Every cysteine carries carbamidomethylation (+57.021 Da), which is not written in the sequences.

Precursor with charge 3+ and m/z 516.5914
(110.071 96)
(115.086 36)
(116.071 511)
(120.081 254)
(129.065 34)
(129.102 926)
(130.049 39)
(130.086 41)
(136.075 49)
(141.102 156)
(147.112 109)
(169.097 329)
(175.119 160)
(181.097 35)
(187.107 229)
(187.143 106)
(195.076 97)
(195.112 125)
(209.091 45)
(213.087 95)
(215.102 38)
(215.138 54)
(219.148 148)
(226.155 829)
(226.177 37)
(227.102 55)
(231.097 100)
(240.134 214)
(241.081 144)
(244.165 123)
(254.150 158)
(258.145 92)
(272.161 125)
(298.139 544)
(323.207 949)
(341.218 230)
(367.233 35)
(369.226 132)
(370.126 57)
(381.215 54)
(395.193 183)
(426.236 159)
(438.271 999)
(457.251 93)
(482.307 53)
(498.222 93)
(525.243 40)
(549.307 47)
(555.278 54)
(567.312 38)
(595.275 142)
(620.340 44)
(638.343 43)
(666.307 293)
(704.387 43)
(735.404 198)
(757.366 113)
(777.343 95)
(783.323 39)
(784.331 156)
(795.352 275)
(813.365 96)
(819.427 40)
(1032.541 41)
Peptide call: EEEKPAEPAEPPKP
Match probability: 99%
Formula: C68H106N16O25 | Error: +0.6 ppm | Intensity explained: 56% | Bond coverage: 8 of 13 | Species: Glycine max | Measured neutral mass: 1546.752 Da
Fragment ions: y1 (116.071) | y2-H2O (226.155) | a2 (231.097) | b2-H2O (241.081) | y2 (244.165) | b5-H2O++ (298.139) | y3-H2O (323.207) | y3 (341.218) | b3-H2O (370.126) | internal-PAEP (395.193) | internal-EKPA (426.236) | y4 (438.271) | b4-H2O (498.222) | y5-H2O (549.307) | y5 (567.312) | b5-H2O (595.275) | y6-H2O (620.340) | y6 (638.343) | b6-H2O (666.307) | y7 (735.404) | b7-H2O (795.352) | b7 (813.365) | y10 (1032.541)

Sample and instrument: Sample organism: Glycine max. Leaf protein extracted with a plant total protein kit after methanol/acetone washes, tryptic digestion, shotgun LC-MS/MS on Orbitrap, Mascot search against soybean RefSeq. Recorded for this sample: material: leaf; setting: growth chamber, vermiculite; time: 28 days after planting. enzyme=trypsin. Spectra were acquired on Q Exactive HF.